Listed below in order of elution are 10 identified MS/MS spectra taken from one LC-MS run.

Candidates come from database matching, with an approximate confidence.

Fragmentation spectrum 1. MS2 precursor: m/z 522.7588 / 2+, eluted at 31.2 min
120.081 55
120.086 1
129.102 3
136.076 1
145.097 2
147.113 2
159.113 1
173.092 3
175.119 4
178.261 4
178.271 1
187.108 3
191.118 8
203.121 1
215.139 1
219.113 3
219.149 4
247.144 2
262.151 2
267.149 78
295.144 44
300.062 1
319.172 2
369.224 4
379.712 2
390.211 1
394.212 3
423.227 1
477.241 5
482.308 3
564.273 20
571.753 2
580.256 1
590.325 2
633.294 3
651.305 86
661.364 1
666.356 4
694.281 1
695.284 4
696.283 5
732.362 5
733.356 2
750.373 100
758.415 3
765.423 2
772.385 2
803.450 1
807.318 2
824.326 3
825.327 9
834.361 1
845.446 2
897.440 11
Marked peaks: {"175.119": "y1 +R", "262.151": "y2 +S", "390.211": "y3 +Q", "477.241": "y4 +S", "564.273": "y5 +S", "651.305": "y6 +S", "750.373": "y7 +V", "897.440": "y8 +F", "295.144": "b2 +FF", "394.212": "b3 +V", "633.294": "y6-H2O", "732.362": "y7-H2O", "267.149": "a2", "159.113": "int(VS-CO)", "187.108": "int(VS)", "219.149": "int(FV-CO)", "247.144": "int(FV)", "120.081": "F immonium"}
Top hit: FFVSSSQSR
Probability: 99%
Competing matches: none close
Calculated mass: 1043.5036 Da
Cleavages seen: 8 of 8
From protein: Basigin (BSG, A0A8I5NL30)
Protein positions: 348-356

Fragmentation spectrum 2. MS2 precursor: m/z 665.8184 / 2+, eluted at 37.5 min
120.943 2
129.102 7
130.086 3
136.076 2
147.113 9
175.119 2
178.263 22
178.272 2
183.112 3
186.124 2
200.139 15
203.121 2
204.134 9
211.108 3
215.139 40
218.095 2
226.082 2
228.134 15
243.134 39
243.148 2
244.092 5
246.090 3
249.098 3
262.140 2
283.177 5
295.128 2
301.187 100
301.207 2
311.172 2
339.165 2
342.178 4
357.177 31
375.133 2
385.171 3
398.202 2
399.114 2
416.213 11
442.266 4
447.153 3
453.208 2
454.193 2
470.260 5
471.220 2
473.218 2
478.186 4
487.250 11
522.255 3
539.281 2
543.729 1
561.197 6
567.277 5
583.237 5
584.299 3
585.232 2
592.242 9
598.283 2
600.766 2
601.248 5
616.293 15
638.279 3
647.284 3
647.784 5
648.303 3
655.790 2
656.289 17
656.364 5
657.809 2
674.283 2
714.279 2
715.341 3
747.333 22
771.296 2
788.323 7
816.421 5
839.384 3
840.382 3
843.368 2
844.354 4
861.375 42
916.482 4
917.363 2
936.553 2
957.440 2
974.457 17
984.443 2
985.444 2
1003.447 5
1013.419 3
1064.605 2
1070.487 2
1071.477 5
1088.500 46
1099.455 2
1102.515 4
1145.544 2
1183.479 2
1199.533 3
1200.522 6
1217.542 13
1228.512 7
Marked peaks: {"147.113": "y1 +K", "204.134": "y2 +G", "301.187": "y3 +P", "416.213": "y4 +D", "487.250": "y5 +A", "616.293": "y6 +E", "747.333": "y7 +M", "861.375": "y8 +N", "974.457": "y9 +L", "1088.500": "y10 +N", "1217.542": "y11 +E", "243.134": "b2 +IE", "357.177": "b3 +N", "470.260": "b4 +L", "584.299": "b5 +N", "715.341": "b6 +M", "129.102": "y1-H2O", "130.086": "y1-NH3", "186.124": "y2-H2O", "283.177": "y3-H2O", "398.202": "y4-H2O", "598.283": "y6-H2O", "843.368": "y8-H2O", "844.354": "y8-NH3", "957.440": "y9-NH3", "1070.487": "y10-H2O", "1071.477": "y10-NH3", "1199.533": "y11-H2O", "1200.522": "y11-NH3", "600.766": "y11-NH3²⁺", "339.165": "b3-H2O", "567.277": "b5-NH3", "1013.419": "b9-NH3", "215.139": "a2", "442.266": "a4", "200.139": "int(NL-CO)", "218.095": "int(NM-CO)", "226.082": "int(EN-H2O)", "228.134": "int(NL)", "244.092": "int(EN)", "246.090": "int(NM)", "342.178": "int(NLN)", "375.133": "int(NME)", "447.153": "int(MEAD)", "471.220": "int(ENLN)", "473.218": "int(NLNM)"}
Top hit: IENLNMEADPGK
Probability: 99%
Competing matches: none close
Calculated mass: 1329.6235 Da
Cleavages seen: 11 of 11
From protein: Basigin (BSG, A0A8I5NL30)
Protein positions: 361-372

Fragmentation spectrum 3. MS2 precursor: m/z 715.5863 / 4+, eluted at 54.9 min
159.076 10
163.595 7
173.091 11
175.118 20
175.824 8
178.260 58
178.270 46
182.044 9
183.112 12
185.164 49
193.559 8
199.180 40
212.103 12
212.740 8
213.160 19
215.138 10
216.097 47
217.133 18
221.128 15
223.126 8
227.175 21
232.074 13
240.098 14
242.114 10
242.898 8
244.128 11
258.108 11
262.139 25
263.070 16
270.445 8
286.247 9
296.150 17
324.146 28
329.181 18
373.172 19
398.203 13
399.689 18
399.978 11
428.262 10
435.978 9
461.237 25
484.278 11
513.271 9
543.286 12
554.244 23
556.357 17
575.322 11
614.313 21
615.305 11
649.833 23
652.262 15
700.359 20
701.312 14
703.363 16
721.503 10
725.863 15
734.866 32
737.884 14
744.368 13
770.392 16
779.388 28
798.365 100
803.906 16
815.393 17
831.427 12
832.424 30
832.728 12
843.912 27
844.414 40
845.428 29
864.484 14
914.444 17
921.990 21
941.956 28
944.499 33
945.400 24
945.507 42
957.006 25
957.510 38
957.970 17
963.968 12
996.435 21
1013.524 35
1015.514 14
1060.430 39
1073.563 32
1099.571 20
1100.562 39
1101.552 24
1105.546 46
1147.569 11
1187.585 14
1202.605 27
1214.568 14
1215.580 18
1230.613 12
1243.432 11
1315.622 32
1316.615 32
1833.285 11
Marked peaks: {"262.139": "y2 +DK", "554.244": "y4 +YE", "701.312": "y5 +F", "798.365": "y6 +P", "399.689": "y6²⁺", "945.400": "y7 +M[Oxidation]", "1060.430": "y8 +D", "1099.571": "b10", "614.313": "b12²⁺ +GA", "649.833": "b13²⁺ +A", "700.359": "b14²⁺ +T", "779.388": "b16²⁺ +SA", "843.912": "b17²⁺ +E", "957.970": "b19²⁺ +LD", "244.128": "y2-H2O", "373.172": "y3-H2O", "996.435": "y8-CH4SO", "734.866": "b15-H2O²⁺", "770.392": "b16-H2O²⁺", "652.262": "int(PFYED)", "844.414": "b17²⁺ M+1"}
Top hit: VDDKDKIEGVGAATSAELDM[Oxidation]PFYEDK
Probability: 90%
Competing matches: none close
Calculated mass: 2858.3168 Da
Cleavages seen: 12 of 25
From protein: Microtubule-associated protein (MAP2, A0A8I5R684)
Protein positions: 623-648

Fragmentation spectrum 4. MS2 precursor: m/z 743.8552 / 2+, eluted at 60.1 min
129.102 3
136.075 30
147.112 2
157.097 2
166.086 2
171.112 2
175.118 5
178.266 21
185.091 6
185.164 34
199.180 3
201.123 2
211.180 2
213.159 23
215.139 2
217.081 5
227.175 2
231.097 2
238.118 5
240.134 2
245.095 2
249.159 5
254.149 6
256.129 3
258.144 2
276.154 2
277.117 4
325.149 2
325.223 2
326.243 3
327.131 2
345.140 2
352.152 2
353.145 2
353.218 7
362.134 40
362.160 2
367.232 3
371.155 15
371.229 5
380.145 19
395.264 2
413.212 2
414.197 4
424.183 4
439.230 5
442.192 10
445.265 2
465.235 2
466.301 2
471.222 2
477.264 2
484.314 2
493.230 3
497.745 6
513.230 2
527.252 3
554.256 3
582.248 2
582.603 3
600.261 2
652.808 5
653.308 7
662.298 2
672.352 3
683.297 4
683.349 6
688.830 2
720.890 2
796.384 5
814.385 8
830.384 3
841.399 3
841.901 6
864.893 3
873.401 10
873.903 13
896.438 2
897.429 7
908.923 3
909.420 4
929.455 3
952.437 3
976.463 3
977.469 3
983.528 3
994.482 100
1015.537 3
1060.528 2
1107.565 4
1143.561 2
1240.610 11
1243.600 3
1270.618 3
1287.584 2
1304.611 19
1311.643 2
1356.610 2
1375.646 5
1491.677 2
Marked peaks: {"175.118": "y1 +R", "439.230": "y3 +TY", "554.256": "y4 +D", "683.297": "y5 +E", "796.384": "y6 +I", "897.429": "y7 +T", "994.482": "y8 +P", "497.745": "y8²⁺", "1107.565": "y9 +I", "1270.618": "y10 +Y", "217.081": "b2 +DT", "380.145": "b3 +Y", "493.230": "b4 +I", "976.463": "y8-H2O", "362.134": "b3-H2O", "352.152": "a3", "465.235": "a4", "136.075": "Y immonium", "977.469": "y8-H2O M+1"}
Top hit: DTYIPTIEDTYR
Probability: 99%
Competing matches: none close
Calculated mass: 1485.6987 Da
Cleavages seen: 9 of 11
From protein: DIRAS family GTPase 1 (DIRAS1, A0A0A0MWM7)
Protein positions: 34-45

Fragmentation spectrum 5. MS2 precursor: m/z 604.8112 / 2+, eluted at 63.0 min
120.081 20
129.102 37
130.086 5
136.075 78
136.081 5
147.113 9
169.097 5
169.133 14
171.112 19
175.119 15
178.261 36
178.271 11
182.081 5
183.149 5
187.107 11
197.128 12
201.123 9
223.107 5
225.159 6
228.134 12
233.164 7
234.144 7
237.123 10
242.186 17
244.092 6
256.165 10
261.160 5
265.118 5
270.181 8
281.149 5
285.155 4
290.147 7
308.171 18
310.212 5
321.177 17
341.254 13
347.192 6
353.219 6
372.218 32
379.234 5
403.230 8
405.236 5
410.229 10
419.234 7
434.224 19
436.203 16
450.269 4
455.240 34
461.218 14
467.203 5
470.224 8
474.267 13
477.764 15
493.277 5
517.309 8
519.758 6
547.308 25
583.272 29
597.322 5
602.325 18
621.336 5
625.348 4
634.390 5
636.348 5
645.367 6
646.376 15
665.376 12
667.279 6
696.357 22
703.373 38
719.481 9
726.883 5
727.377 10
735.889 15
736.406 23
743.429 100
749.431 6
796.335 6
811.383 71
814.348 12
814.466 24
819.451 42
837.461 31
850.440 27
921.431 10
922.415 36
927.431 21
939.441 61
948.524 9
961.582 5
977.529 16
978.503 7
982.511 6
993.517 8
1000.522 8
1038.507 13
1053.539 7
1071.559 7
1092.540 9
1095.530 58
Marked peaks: {"147.113": "y1 +K", "234.144": "y2 +S", "321.177": "y3 +S", "436.203": "y4 +D", "583.272": "y5 +F", "696.357": "y6 +L", "811.383": "y7 +D", "939.441": "y8 +Q", "470.224": "y8²⁺", "1038.507": "y9 +V", "519.758": "y9²⁺", "1095.530": "y10 +G", "171.112": "b2 +LG", "270.181": "b3 +V", "129.102": "y1-H2O", "130.086": "y1-NH3", "921.431": "y8-H2O", "922.415": "y8-NH3", "461.218": "y8-H2O²⁺", "242.186": "a3", "285.155": "int(GVQ)", "120.081": "F immonium"}
Top hit: LGVQDLFDSSK
Probability: 99%
Competing matches: none close
Calculated mass: 1207.6085 Da
Cleavages seen: 10 of 10
From protein: Serpin family B member 1 (SERPINB1, A0A2I3MTL8)
Protein positions: 296-306
Probably co-isolated: LKVPPAINQFTQALDR, charge 3, m/z 604.34; its peaks: y1 175.119, y2 290.147, b3 341.254, y3 403.230, y4 474.267, y5 602.325, y6 703.373, b7 719.481, y7 850.440, b9 961.582, y8 978.503, y9 1092.540

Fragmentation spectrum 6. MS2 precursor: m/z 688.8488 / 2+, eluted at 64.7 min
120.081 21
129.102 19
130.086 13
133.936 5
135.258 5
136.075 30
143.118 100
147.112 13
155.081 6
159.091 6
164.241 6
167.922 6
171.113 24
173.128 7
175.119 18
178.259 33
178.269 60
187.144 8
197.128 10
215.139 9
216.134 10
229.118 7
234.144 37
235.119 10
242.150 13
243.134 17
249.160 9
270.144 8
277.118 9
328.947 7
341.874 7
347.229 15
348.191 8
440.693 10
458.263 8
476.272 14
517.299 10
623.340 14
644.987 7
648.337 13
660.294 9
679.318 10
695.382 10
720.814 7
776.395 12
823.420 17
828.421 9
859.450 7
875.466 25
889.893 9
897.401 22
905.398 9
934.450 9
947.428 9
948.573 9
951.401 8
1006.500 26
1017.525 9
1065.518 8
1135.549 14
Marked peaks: {"147.112": "y1 +K", "517.299": "y5", "648.337": "y6 +M", "776.395": "y7 +Q", "875.466": "y8 +V", "1006.500": "y9 +M", "1135.549": "y10 +E", "242.150": "b3 +GAL", "129.102": "y1-H2O", "130.086": "y1-NH3"}
Top hit: GALEMVQMAVEAK
Probability: 99%
Competing matches: none close
Calculated mass: 1375.6840 Da
Cleavages seen: 7 of 12
From protein: Trafficking protein particle complex subunit (TRAPPC3, A0A096N7N5)
Protein positions: 145-157

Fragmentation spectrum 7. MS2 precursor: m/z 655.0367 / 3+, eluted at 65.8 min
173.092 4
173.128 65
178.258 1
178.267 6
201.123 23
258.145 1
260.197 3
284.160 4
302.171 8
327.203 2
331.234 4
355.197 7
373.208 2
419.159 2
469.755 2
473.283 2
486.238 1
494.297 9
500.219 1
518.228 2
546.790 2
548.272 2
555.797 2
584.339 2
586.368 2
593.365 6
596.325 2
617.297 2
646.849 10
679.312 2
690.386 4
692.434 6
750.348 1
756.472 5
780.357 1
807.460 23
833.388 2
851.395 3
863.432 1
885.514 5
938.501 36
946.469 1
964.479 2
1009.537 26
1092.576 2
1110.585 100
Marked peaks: {"473.283": "y4", "586.368": "y5 +L", "756.472": "y7 +GL", "885.514": "y8 +E", "690.386": "y13²⁺", "584.339": "b5", "284.160": "b5-NH3²⁺"}
Top hit: VLKDQPPNSVEGLLNALR
Probability: 90%
Competing matches: none close
Calculated mass: 1962.0898 Da
Cleavages seen: 5 of 17
From protein: CYFIP related Rac1 interactor B (CYRIB, A0A2I3M5G4)
Protein positions: 356-373
Probably co-isolated: TVTAMDVVYALK, charge 2, m/z 655.85; its peaks: b2 201.123, y2 260.197, b3 302.171, y3 331.234, b4 373.208, y4 494.297, y5 593.365, y6 692.434, y7 807.460, y8 938.501, y9 1009.537, y10 1110.585

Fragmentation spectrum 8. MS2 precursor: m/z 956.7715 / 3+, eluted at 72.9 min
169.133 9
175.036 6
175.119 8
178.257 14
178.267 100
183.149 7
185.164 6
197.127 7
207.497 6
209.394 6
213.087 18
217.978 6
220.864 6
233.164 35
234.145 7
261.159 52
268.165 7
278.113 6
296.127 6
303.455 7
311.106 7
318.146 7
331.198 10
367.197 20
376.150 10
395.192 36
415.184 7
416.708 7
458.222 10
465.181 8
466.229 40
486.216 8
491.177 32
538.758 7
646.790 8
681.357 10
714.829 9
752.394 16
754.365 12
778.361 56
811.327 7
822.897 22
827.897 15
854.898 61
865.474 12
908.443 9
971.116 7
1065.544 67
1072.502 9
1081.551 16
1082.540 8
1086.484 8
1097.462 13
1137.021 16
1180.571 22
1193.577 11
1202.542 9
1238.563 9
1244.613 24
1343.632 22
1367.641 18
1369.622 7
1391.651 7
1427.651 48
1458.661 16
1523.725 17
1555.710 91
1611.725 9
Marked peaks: {"234.145": "y2 +SK", "908.443": "y8", "1193.577": "y11 +AVD", "1367.641": "y13 +SS", "1523.725": "y15 +GV", "296.127": "b3 +[Gln->pyro-Glu]-QSP", "395.192": "b4 +V", "466.229": "b5 +A", "1086.484": "b11", "754.365": "y7-NH3", "854.898": "y17-NH3²⁺", "278.113": "b3-H2O", "367.197": "a4"}
Top hit: [Gln->pyro-Glu]-QSPVAMETASTGMAGVSSAVDHTFSTTSK
Probability: 90%
Competing matches: none close
Calculated mass: 2867.2953 Da
Cleavages seen: 9 of 28
From protein: Reticulon (RTN1, A0A096NVF6)
Protein positions: 70-98
Probably co-isolated: GFPGYM[Oxidation]YTDLATIYER, charge 2, m/z 956.94; its peaks: y1 175.119, y5 681.357, y6 752.394, y7 865.474, y9 1081.551, y10 1244.613, y11 1391.651, y13 1611.725

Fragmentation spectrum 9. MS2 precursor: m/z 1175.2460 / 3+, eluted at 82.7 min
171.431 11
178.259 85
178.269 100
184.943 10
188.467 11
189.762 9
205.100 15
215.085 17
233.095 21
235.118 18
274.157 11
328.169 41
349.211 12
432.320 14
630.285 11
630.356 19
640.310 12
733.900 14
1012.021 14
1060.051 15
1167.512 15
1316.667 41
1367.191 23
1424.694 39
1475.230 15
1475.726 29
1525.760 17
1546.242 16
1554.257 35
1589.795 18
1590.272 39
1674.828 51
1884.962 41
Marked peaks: {"630.356": "y5", "1674.828": "y14", "1884.962": "y16 +PI", "1060.051": "y18²⁺ +PH", "1316.667": "y23²⁺", "1367.191": "y24²⁺ +T", "1424.694": "y25²⁺ +D", "1475.230": "y26²⁺ +T", "1525.760": "y27²⁺ +T", "1554.257": "y28²⁺ +G", "1589.795": "y29²⁺ +A", "233.095": "b2 +MT", "215.085": "b2-H2O", "328.169": "b3-H2O", "205.100": "a2", "235.118": "int(PH)", "1475.726": "y26²⁺ M+1"}
Top hit: MTIAGTTDTPTDVTPHPIPSEEDINFILNEVR
Probability: 90%
Competing matches: none close
Calculated mass: 3522.7188 Da
Cleavages seen: 12 of 31
From protein: Glycerol-3-phosphate dehydrogenase (GPD2, A0A8I5NQ91)
Protein positions: 349-380

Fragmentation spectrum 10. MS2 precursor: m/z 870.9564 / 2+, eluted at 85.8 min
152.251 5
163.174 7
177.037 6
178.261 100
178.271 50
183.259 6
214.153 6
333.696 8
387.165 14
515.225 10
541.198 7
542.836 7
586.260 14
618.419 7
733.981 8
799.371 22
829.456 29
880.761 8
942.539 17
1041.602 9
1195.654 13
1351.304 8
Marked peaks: {"829.456": "y7", "942.539": "y8 +I", "1041.602": "y9 +V", "387.165": "b4", "515.225": "b5 +Q", "586.260": "b6 +A", "799.371": "b8 +NV"}
Top hit: [Gln->pyro-Glu]-QFGAQANVIGPWIQTK
Probability: 90%
Competing matches: none close
Calculated mass: 1739.8995 Da
Cleavages seen: 6 of 15
From protein: Actinin alpha 1 (ACTN1, A0A2I3MIV3)
Protein positions: 634-649

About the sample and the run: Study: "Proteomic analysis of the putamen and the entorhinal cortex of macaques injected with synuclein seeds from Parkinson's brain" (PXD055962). The sample: organism: Papio (baboon). Proteolysis was carried out with trypsin. Fragmentation was carried out by HCD, with Orbitrap Fusion Lumos as the instrument.